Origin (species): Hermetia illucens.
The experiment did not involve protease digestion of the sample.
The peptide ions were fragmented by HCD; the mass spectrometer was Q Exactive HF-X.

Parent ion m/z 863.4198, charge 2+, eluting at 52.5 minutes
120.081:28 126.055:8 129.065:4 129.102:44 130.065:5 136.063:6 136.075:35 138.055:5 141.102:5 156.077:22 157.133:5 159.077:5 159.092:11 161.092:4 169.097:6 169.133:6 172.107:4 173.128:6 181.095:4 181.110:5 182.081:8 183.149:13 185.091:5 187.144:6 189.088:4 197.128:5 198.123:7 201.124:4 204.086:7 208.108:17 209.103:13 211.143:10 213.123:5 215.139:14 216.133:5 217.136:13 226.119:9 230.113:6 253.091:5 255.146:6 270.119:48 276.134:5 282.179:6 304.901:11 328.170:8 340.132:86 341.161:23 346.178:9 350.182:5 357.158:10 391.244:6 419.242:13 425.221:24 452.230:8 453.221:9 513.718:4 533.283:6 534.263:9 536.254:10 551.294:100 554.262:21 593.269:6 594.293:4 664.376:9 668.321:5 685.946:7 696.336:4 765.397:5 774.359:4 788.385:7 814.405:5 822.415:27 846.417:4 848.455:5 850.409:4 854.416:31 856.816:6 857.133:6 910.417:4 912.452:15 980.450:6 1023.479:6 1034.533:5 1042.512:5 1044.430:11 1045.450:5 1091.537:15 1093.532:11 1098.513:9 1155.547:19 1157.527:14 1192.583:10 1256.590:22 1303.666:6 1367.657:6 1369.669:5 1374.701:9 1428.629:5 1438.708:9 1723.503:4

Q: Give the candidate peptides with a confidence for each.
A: QPMLTGGETM(ox)IPIAHN [0.99]

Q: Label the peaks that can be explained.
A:
- y2, 270.119
- y3, 341.161
- y5, 551.294
- y6, 664.376
- y8, 912.452
- y10, 1098.513
- y11, 1155.547
- y12, 1256.590
- y13, 1369.669
- b2, 226.119
- b3, 357.158
- y2-NH3, 253.091
- y5-NH3, 534.263
- y8-CH4SO, 848.455
- y9-H2O, 1023.479
- b2-H2O, 208.108
- b3-NH3, 340.132
- b4-H2O, 452.230
- b4-NH3, 453.221
- b5-NH3, 554.262
- b10-H2O, 1044.430
- b10-NH3, 1045.450
- b11-H2O, 1157.527
- b13-H2O, 1367.657
- b14-H2O, 1438.708
- b15-H2O(2+), 788.385
- a2, 198.123
- precursor-H2O(2+), 854.416
- int. TG, 159.077
- int. IP-CO, 183.149
- int. LT-CO, 187.144
- int. LT-H2O, 197.128
- int. AH, 209.103
- int. IP, 211.143
- int. LT, 215.139
- int. PIA, 282.179
- int. MLT-H2O, 328.170
- int. MLT, 346.178
- int. PIAH, 419.242

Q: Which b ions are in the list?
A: b2 and b3.

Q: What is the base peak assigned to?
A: The identity of the m/z 551.294 peak is y5: the last 5 residues (PIAHN), charge 1+.